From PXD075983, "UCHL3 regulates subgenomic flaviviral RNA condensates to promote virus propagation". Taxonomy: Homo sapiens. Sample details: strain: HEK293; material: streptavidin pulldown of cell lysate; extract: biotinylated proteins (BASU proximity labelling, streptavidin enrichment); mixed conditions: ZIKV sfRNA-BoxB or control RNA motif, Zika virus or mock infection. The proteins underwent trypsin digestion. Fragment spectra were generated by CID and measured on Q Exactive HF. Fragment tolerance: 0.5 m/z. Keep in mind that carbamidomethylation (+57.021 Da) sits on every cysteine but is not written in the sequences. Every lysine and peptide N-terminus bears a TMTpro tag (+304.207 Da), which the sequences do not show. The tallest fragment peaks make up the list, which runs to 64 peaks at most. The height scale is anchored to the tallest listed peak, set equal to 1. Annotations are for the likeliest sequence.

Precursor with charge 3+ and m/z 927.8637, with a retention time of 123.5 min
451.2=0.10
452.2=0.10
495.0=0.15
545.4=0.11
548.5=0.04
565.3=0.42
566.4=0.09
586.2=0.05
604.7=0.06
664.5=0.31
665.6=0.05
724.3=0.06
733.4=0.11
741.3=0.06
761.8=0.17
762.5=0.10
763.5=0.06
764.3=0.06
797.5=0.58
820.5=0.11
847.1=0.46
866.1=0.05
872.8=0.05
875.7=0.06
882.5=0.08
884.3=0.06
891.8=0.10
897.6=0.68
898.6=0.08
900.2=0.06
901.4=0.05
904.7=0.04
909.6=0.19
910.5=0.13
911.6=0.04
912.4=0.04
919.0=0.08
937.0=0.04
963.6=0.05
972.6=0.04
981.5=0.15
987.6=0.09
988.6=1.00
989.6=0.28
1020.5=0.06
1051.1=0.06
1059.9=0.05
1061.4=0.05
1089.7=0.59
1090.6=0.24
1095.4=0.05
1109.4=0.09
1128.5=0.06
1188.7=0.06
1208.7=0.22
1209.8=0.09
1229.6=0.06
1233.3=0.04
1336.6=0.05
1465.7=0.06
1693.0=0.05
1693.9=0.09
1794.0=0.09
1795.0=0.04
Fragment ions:
y1: 451.2
y3: 664.5
y5: 820.5
y7: 988.6
y7++: 495.0
y8: 1089.7
y8++: 545.4
y9: 1188.7
b1: 452.2
b5: 882.5
b9: 1208.7
b10: 1336.6
b11: 1465.7
b11++: 733.4
b12++: 761.8
b13++: 797.5
b14: 1693.0
b14++: 847.1
b15: 1794.0
b15++: 897.6
b6-H2O: 963.6
b11-H2O++: 724.3
b16-H2O++: 937.0
b17-H2O++: 972.6
y2 or b2: 565.3
b6 or b17++: 981.5
y20++ or b20++: 1109.4
y3 iso1: 665.6
y7 iso1: 989.6
y8 iso1: 1090.6
b9 iso1: 1209.8
b15 iso1: 1795.0
Match: FLPGYVGGIQEGAVTPAGVVNK
Conf.: 99%
Other candidates: none
Modified residues: only the fixed ones
Formula: C116[13C]14H207N27[15N]4O35
Precursor error: -1.1 ppm
Bonds covered: 12 of 21
Protein match: 7-dehydrocholesterol reductase (DHCR7, Q9UBM7)
Protein positions: 121-142
Protein's organism: Homo sapiens
Order not shown by the fragments: L2-Y5, V6-I9, P16-A17, G18-V19, V20-N21